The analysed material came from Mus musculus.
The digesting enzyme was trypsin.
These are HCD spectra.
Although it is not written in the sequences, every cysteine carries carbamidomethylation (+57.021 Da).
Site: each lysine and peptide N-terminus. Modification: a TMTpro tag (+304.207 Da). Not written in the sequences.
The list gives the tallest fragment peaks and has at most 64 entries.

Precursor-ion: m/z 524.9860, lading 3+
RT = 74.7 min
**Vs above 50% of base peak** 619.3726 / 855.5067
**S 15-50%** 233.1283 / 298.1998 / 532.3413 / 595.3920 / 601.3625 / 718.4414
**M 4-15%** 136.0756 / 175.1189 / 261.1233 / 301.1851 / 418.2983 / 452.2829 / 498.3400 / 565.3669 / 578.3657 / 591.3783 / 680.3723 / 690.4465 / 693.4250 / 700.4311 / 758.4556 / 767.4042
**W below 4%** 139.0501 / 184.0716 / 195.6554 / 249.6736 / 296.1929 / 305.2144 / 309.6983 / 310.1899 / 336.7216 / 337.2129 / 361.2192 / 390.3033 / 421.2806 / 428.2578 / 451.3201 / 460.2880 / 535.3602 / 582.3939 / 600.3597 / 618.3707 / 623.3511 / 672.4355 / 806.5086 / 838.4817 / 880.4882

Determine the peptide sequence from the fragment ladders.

The uncharged mass of the precursor at m/z 524.9860 (3+) is 1571.936 Da.

For the y series, read from the C-terminus and start from water plus a proton (19.018):
y1 175.1189: +156.1011 = R
y(n) 498.3400: +323.2211 = an open gap
y(n) 595.3920: +97.0520 = P
y(n) 758.4556: +163.0636 = Y
y(n) 855.5067: +97.0511 = P
MH+ minus the last y ion: 717.44 = an open gap

In the b series, reading runs from the N-terminus and begins at a proton (1.007):
b1 418.2983: +417.2910 = L/I with the terminal +304.21
b2 532.3413: +114.0430 = N
b3 619.3726: +87.0313 = S
b4 718.4414: +99.0688 = V

Combined: LNSVPYP[323.2211 Da]R. These steps give only the mass of each gap. L stands for leucine or isoleucine, which have the same mass.

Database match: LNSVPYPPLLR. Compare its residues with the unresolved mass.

- PLL: calculated 323.221, observed 323.2211
Peptide mass: 1571.936 Da (calculated).

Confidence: 0.99
Assignments: {"136.0756": "imm Y", "175.1189": "y1", "233.1283": "int PY-CO", "249.6736": "y4++", "261.1233": "int PY", "298.1998": "y5++", "305.2144": "cleaved tag", "390.3033": "a1", "418.2983": "b1", "421.2806": "int PPLL", "428.2578": "y7++", "498.3400": "y4", "532.3413": "b2", "578.3657": "y5-NH3", "591.3783": "a3", "595.3920": "y5", "601.3625": "b3-H2O", "619.3726": "b3", "690.4465": "a4", "700.4311": "b4-H2O", "718.4414": "b4", "758.4556": "y6", "838.4817": "y7-NH3", "855.5067": "y7"}